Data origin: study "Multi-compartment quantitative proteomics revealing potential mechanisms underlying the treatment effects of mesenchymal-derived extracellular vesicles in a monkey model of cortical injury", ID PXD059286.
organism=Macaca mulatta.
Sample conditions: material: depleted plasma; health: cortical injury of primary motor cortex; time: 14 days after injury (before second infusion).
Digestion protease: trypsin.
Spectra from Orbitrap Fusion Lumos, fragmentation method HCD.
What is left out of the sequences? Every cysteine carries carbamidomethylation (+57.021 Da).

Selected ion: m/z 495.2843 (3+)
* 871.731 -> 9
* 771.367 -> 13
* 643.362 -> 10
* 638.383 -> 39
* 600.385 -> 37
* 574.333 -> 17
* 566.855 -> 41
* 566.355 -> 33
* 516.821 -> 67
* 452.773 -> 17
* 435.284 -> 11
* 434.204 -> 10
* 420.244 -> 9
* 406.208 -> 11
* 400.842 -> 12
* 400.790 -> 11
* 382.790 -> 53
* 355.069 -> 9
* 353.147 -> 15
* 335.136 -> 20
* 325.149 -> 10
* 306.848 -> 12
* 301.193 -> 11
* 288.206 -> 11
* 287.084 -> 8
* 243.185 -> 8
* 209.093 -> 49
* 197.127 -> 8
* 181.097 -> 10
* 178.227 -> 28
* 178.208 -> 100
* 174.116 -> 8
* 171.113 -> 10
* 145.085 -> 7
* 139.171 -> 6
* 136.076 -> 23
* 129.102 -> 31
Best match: [Gln->pyro-Glu]-QPGSVYRLPSLRK (99%)
Modified residues: cyclisation to pyroglutamate on the N-terminus | Chemical formula: C67H110N20O18 | Error: +0.3 ppm | Bond coverage: 5 of 12 | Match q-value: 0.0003 | Residues whose order the peaks leave open: Q1-P2, G3-S4, R7-L8, P9-K13
Fragment annotation:
* 871.731 -> 9 none
* 771.367 -> 13 none
* 643.362 -> 10 none
* 638.383 -> 39 y11^2
* 600.385 -> 37 y5
* 574.333 -> 17 none
* 566.855 -> 41 y9^2 M+1
* 566.355 -> 33 y9^2
* 516.821 -> 67 y8^2
* 452.773 -> 17 none
* 435.284 -> 11 y7^2
* 434.204 -> 10 b5-18
* 420.244 -> 9 none
* 406.208 -> 11 none
* 400.842 -> 12 none
* 400.790 -> 11 none
* 382.790 -> 53 none
* 355.069 -> 9 none
* 353.147 -> 15 b4
* 335.136 -> 20 b4-18
* 325.149 -> 10 a4
* 306.848 -> 12 none
* 301.193 -> 11 none
* 288.206 -> 11 none
* 287.084 -> 8 none
* 243.185 -> 8 none
* 209.093 -> 49 b2
* 197.127 -> 8 none
* 181.097 -> 10 a2
* 178.227 -> 28 none
* 178.208 -> 100 none
* 174.116 -> 8 none
* 171.113 -> 10 none
* 145.085 -> 7 none
* 139.171 -> 6 none
* 136.076 -> 23 Imm-Y
* 129.102 -> 31 y1-18